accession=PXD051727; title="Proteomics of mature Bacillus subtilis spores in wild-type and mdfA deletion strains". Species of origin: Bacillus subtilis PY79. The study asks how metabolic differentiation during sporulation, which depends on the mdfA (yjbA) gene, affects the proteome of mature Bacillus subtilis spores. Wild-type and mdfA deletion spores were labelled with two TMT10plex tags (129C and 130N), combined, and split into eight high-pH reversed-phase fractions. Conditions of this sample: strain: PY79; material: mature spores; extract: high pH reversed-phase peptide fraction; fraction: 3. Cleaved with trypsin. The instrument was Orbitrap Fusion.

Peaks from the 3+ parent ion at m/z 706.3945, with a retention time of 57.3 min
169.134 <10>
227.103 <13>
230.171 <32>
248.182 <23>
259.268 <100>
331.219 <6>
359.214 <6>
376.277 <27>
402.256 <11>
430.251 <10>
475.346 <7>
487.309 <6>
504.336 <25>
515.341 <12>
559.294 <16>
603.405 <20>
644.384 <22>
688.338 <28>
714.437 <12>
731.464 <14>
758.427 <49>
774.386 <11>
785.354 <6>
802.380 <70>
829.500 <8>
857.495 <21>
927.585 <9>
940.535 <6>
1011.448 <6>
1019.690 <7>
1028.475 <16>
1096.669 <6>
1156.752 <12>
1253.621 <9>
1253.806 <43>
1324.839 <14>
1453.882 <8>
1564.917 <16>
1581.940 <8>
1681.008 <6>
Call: [+229.1629]-TALENVM[+15.9949]EGPVQVQK[+229.1629] - 0.99
PTMs: a TMT 6/10/11-plex tag on the N-terminus, oxidation on M7 and a TMT 6/10/11-plex tag on K15
Calculated mass: 2116.1604 Da
Precursor error: +0.6 ppm
Share of listed intensity explained: 38%
Bond coverage: 11 of 14
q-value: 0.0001
Source protein: L-cystine import ATP-binding protein TcyC (tcyC, P39456)
Protein positions: 97-111
Neutral mass: 2116.162 Da
Residues whose order the peaks leave open: M7-G9, P10-V11
Labelled peaks: 230.17 -> whole tag | 331.22 -> b1 | 376.28 -> y1 | 402.26 -> b2 | 487.31 -> y2-17 | 504.34 -> y2 | 515.34 -> b3 | 603.41 -> y3 | 644.38 -> b4 | 714.44 -> y4-17 | 731.46 -> y4 | 758.43 -> b5 | 829.50 -> a6 | 857.50 -> b6 | 927.59 -> y6 | 940.54 -> b7-64